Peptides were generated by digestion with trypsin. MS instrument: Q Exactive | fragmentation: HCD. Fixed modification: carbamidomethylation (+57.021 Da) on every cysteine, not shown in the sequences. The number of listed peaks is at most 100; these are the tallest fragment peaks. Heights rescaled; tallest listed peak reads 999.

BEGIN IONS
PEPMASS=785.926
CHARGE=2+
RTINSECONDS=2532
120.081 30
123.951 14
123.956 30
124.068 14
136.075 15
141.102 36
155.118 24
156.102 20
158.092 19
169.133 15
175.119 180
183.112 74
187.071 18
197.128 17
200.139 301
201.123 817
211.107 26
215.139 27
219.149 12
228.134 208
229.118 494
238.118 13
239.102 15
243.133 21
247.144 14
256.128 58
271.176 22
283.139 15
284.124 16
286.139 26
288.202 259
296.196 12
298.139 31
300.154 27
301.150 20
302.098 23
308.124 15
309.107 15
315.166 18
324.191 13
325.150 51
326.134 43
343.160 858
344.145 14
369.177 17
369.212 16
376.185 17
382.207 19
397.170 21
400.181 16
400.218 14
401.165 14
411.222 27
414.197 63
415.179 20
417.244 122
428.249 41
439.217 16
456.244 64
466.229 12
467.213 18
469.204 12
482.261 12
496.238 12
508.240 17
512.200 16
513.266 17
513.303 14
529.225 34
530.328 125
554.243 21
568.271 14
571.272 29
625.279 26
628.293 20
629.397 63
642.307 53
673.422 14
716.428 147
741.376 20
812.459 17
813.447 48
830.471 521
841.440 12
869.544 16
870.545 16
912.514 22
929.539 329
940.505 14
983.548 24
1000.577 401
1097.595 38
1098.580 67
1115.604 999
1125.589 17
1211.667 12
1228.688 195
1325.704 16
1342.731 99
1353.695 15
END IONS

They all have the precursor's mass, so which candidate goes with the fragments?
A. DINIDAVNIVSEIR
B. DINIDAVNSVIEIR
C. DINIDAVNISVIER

Answer: B (DINIDAVNSVIEIR).

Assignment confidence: confident, 99%
Peak assignments: 175.119 y1 +R; 288.202 y2 +I; 417.244 y3 +E; 530.328 y4 +I; 629.397 y5 +V; 716.428 y6 +S; 830.471 y7 +N; 929.539 y8 +V; 1000.577 y9 +A; 1115.604 y10 +D; 1228.688 y11 +I; 1342.731 y12 +N; 229.118 b2 +DI; 343.160 b3 +N; 456.244 b4 +I; 571.272 b5 +D; 642.307 b6 +A; 741.376 b7 +V; 158.092 y1-NH3; 271.176 y2-NH3; 400.218 y3-NH3; 513.303 y4-NH3; 812.459 y7-H2O; 813.447 y7-NH3; 912.514 y8-NH3; 983.548 y9-NH3; 1097.595 y10-H2O; 1098.580 y10-NH3; 1211.667 y11-NH3; 1325.704 y12-NH3; 211.107 b2-H2O; 325.150 b3-H2O; 326.134 b3-NH3; 439.217 b4-NH3; 554.243 b5-NH3; 625.279 b6-NH3; 201.123 a2; 315.166 a3; 428.249 a4; 187.071 int(DA); 200.139 int(IN-CO); 215.139 int(IE-CO); 228.134 int(IN); 243.133 int(IE); 283.139 int(VNS-H2O); 286.139 int(DAV); 300.154 int(IDA); 301.150 int(VNS); 400.181 int(DAVN); 414.197 int(NIDA)